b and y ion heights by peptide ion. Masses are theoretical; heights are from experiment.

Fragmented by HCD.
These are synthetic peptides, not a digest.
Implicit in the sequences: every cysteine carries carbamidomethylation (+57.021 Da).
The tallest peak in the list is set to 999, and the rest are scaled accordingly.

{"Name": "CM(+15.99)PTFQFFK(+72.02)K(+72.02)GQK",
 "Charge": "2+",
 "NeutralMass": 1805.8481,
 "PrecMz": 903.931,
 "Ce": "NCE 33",
 "msms": [[147.113, 180, "y_1"], [332.193, 263, "y_3"], [532.309, 405, "y_4"], [732.425, 392, "y_5"], [750.398, 254, "y_11++"], [879.493, 381, "y_6"], [1026.562, 584, "y_7"], [1154.620, 315, "y_8"], [1301.689, 394, "y_9"], [1402.737, 163, "y_10"], [1499.789, 999, "y_11"]]}

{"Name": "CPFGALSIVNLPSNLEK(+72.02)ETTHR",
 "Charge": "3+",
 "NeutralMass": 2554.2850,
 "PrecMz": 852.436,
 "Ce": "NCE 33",
 "msms": [[175.119, 270, "y_1"], [312.178, 80, "y_2"], [413.226, 70, "y_3"], [422.220, 18, "y_6++"], [462.181, 164, "b_4"], [486.741, 14, "y_7++"], [514.273, 112, "y_4"], [543.283, 34, "y_8++"], [600.304, 27, "y_9++"], [643.316, 120, "y_5"], [643.820, 35, "y_10++"], [692.347, 297, "y_11++"], [748.889, 43, "y_12++"], [843.432, 239, "y_6"], [855.444, 18, "y_14++"], [956.995, 21, "b_17++"], [972.474, 305, "y_7"], [1072.041, 23, "b_19++"], [1085.559, 116, "y_8"], [1199.601, 115, "y_9"], [1286.634, 169, "y_10"], [1383.686, 999, "y_11"], [1496.770, 33, "y_12"], [1610.813, 56, "y_13"], [1709.882, 32, "y_14"]]}

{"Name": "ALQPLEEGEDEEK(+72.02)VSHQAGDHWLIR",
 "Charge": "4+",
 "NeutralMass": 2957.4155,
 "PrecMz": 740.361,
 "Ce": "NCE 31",
 "msms": [[175.119, 257, "y_1"], [185.128, 590, "b_2"], [242.147, 136, "y_5+++"], [288.203, 110, "y_2"], [294.187, 79, "y_4++"], [313.187, 361, "b_3"], [323.175, 11, "y_8+++"], [362.716, 43, "y_5++"], [401.287, 80, "y_3"], [410.240, 4, "b_4"], [411.548, 6, "y_10+++"], [420.230, 5, "y_6++"], [440.558, 11, "y_11+++"], [448.741, 11, "y_7++"], [473.581, 43, "y_12+++"], [484.259, 15, "y_8++"], [540.286, 90, "y_13+++"], [548.288, 35, "y_9++"], [583.301, 22, "y_14+++"], [587.366, 96, "y_4"], [616.818, 171, "y_10++"], [626.315, 12, "y_15+++"], [660.334, 215, "y_11++"], [664.645, 119, "b_17+++"], [664.657, 119, "y_16+++"], [688.324, 3, "b_18+++"], [707.331, 10, "b_19+++"], [707.671, 33, "y_17+++"], [709.868, 173, "y_12++"], [724.425, 274, "y_5"], [726.679, 121, "y_18+++"], [769.693, 83, "y_19+++"], [809.926, 171, "y_13++"], [812.707, 49, "y_20+++"], [839.452, 71, "y_6"], [850.402, 26, "y_21+++"], [874.447, 247, "y_14++"], [882.753, 999, "y_22+++"], [896.474, 59, "y_7"], [938.969, 130, "y_15++"], [967.511, 165, "y_8"], [996.463, 347, "b_17++"], [996.482, 347, "y_16++"], [1061.003, 96, "y_17++"], [1082.500, 14, "b_10"], [1089.514, 296, "y_18++"], [1095.569, 131, "y_9"], [1154.035, 228, "y_19++"], [1211.543, 36, "b_11"], [1218.557, 369, "y_20++"], [1232.628, 14, "y_10"], [1275.099, 146, "y_21++"], [1319.660, 87, "y_11"], [1418.729, 26, "y_12"], [1618.845, 4, "y_13"]]}

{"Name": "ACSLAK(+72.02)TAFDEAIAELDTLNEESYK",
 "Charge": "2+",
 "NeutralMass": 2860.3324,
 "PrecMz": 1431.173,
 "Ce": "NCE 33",
 "msms": [[147.113, 199, "y_1"], [310.176, 217, "y_2"], [397.208, 355, "y_3"], [526.251, 284, "y_4"], [655.293, 313, "y_5"], [769.336, 761, "y_6"], [882.420, 297, "y_7"], [983.468, 827, "y_8"], [1098.495, 559, "y_9"], [1137.525, 58, "b_10"], [1211.579, 502, "y_10"], [1340.622, 530, "y_11"], [1411.659, 999, "y_12"], [1450.688, 88, "b_13"], [1524.743, 334, "y_13"], [1595.780, 259, "y_14"], [1724.823, 100, "y_15"], [1839.849, 173, "y_16"], [1986.918, 180, "y_17"]]}

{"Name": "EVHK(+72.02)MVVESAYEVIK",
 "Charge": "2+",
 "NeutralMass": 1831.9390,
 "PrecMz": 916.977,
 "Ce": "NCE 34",
 "msms": [[147.113, 494, "y_1"], [229.118, 135, "b_2"], [260.197, 406, "y_2"], [359.265, 181, "y_3"], [366.177, 999, "b_3"], [448.239, 143, "b_7++"], [488.308, 132, "y_4"], [556.276, 57, "b_9++"], [566.293, 572, "b_4"], [651.371, 116, "y_5"], [697.334, 313, "b_5"], [722.408, 116, "y_6"], [796.402, 334, "b_6"], [809.440, 103, "y_7"], [895.471, 101, "b_7"], [938.483, 160, "y_8"], [1024.513, 123, "b_8"], [1037.551, 216, "y_9"], [1111.545, 56, "b_9"], [1136.620, 104, "y_10"], [1182.582, 91, "b_10"], [1267.660, 223, "y_11"], [1467.776, 57, "y_12"]]}

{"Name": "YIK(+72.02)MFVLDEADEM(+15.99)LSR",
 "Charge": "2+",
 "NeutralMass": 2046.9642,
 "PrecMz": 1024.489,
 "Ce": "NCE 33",
 "msms": [[175.119, 192, "y_1"], [262.151, 86, "y_2"], [277.155, 128, "b_2"], [375.235, 49, "y_3"], [477.271, 999, "b_3"], [522.270, 65, "y_4"], [608.311, 131, "b_4"], [651.313, 162, "y_5"], [755.380, 74, "b_5"], [766.340, 80, "y_6"], [837.375, 158, "b_13++"], [837.377, 158, "y_7"], [854.448, 36, "b_6"], [966.420, 205, "y_8"], [967.532, 22, "b_7"], [1081.447, 373, "y_9"], [1194.531, 514, "y_10"], [1293.599, 290, "y_11"], [1440.667, 327, "y_12"], [1571.708, 176, "y_13"], [1771.824, 33, "y_14"]]}

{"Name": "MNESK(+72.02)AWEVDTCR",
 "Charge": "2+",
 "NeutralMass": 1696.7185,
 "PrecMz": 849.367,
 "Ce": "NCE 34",
 "msms": [[175.119, 525, "y_1"], [246.091, 999, "b_2"], [375.133, 594, "b_3"], [462.165, 164, "b_4"], [662.281, 68, "b_5"], [733.319, 114, "b_6"], [919.398, 62, "b_7"], [1048.440, 72, "b_8"]]}

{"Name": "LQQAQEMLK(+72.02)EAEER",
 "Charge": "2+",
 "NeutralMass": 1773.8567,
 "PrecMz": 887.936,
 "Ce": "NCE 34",
 "msms": [[175.119, 931, "y_1"], [242.150, 999, "b_2"], [304.162, 535, "y_2"], [370.208, 336, "b_3"], [433.204, 136, "y_3"], [441.246, 90, "b_4"], [504.241, 357, "y_4"], [633.284, 325, "y_5"], [831.394, 80, "y_13++"], [833.400, 425, "y_6"], [946.484, 312, "y_7"], [1077.525, 284, "y_8"], [1206.567, 95, "y_9"], [1334.626, 159, "y_10"]]}